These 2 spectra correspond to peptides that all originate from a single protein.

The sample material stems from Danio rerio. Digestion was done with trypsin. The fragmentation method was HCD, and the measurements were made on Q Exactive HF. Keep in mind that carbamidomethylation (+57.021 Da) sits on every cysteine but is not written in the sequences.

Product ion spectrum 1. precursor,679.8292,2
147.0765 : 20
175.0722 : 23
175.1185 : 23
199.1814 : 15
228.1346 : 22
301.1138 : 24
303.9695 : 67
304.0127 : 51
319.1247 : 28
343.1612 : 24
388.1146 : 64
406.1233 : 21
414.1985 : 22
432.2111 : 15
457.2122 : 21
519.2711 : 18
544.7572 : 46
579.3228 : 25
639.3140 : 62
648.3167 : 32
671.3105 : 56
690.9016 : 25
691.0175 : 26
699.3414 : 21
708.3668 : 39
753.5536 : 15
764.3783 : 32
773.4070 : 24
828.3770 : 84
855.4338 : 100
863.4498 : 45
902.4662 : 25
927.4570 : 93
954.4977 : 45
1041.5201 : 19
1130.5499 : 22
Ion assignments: y3 +M[Oxidation]YK (457.21) | y5 +EL (699.34) | y6 +E (828.38) | y7 +V (927.46) | b2 +SS (175.07) | b4 +GS (319.12) | b5 +L (432.21) | y7-CH4SO (863.45) | b4-H2O (301.11) | b5-H2O (414.20) | a2 (147.08) | precursor-NH3++ (671.31)
Peptide candidates: {"SSGSLVEELM[Oxidation]YK": "99%"}

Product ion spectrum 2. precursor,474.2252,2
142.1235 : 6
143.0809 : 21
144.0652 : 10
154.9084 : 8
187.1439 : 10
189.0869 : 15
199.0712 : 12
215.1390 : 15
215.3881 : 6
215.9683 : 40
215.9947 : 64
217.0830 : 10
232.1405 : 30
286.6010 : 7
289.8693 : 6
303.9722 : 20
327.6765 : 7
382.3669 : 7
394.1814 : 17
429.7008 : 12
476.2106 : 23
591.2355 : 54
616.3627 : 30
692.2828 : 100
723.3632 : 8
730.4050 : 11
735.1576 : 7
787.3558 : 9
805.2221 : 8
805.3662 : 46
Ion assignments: y2 +GR (232.14) | y4 +ED (476.21) | y5 +D (591.24) | y6 +T (692.28) | y7 +L (805.37) | b2 +AA (143.08) | y7-H2O (787.36) | y7-H2O++ (394.18) | y8-H2O++ (429.70) | internal LT-CO (187.14) | internal TD-CO (189.09) | internal TD-H2O (199.07) | internal LT (215.14) | internal TD (217.08)
Peptide candidates: {"AALTDEDGR": "99%"}

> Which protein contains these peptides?
Electrogenic aspartate/glutamate antiporter SLC25A13, mitochondrial isoform X1 (slc25a13, A0AC58I1A9).

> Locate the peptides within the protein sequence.
SSGSLVEELMYK (359-370), AALTDEDGR (507-515).

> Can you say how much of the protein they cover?
Sequence coverage: 21/667 residues, 3%.